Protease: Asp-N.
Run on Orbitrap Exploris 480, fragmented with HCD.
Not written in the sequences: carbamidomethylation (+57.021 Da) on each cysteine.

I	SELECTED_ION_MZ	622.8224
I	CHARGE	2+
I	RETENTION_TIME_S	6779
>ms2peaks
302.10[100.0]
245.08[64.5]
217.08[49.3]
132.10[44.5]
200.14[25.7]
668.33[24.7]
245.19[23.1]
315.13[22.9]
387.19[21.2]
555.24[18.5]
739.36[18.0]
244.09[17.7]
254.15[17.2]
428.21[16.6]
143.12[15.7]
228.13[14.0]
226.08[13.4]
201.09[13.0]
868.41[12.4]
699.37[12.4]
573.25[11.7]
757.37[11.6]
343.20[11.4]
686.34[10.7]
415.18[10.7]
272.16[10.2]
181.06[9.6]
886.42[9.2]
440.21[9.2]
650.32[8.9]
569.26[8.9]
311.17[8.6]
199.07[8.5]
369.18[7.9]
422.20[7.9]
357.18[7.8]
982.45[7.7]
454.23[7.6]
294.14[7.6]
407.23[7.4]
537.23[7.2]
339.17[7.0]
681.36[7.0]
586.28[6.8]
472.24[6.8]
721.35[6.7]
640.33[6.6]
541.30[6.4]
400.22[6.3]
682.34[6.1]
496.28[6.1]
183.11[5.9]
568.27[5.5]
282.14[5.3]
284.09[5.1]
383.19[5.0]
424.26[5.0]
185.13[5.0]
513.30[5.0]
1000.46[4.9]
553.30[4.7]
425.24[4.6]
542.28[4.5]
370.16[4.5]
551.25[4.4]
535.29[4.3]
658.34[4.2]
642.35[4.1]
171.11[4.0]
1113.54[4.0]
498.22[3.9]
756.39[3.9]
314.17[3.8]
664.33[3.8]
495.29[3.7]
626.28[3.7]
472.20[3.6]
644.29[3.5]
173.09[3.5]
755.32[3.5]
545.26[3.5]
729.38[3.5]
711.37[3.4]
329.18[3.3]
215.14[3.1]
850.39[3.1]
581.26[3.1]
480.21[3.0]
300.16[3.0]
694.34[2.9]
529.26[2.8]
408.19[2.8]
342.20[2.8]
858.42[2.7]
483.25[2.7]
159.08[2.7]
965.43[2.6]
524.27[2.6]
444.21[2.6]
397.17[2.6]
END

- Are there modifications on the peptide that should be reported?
  No, there is none to report.

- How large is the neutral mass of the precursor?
  First m/z − 1.00728, then × 2: 1243.630 Da.

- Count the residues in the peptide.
  The peptide has 12 residues.

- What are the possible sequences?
  DEGIGTLAENLL 99%

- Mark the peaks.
  132.10: y1 | 143.12: GI-28 internal | 159.08: GT internal | 171.11: GI internal | 173.09: AE-28 internal | 185.13: LA internal | 200.14: NL-28 internal | 201.09: AE internal | 215.14: TL internal | 217.08: a2 | 226.08: EN-18 internal | 228.13: NL internal | 244.09: EN internal | 245.08: b2 | 245.19: y2 | 254.15: IGT-18 internal | 272.16: IGT internal | 282.14: EGI-18 internal | 284.09: b3-18 | 300.16: EGI internal | 302.10: b3 | 314.17: LAE internal | 315.13: AEN internal | 329.18: GIGT internal | 339.17: ENL-18 internal | 342.20: y3-17 | 343.20: GTLA internal | 357.18: ENL internal | 387.19: a4 | 397.17: b4-18 | 415.18: b4 | 428.21: LAEN internal | 444.21: a5 | 472.20: b5 | 541.30: y5-18 | 542.28: y5-17 | 545.26: a6 | 555.24: b6-18 | 573.25: b6 | 658.34: a7 | 668.33: b7-18 | 686.34: b7 | 729.38: a8 | 739.36: b8-18 | 757.37: b8 | 858.42: a9 | 868.41: b9-18 | 886.42: b9 | 982.45: b10-18 | 1000.46: b10 | 1113.54: b11

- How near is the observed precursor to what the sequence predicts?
  +0.5 ppm, based on a calculated m/z of 622.8221.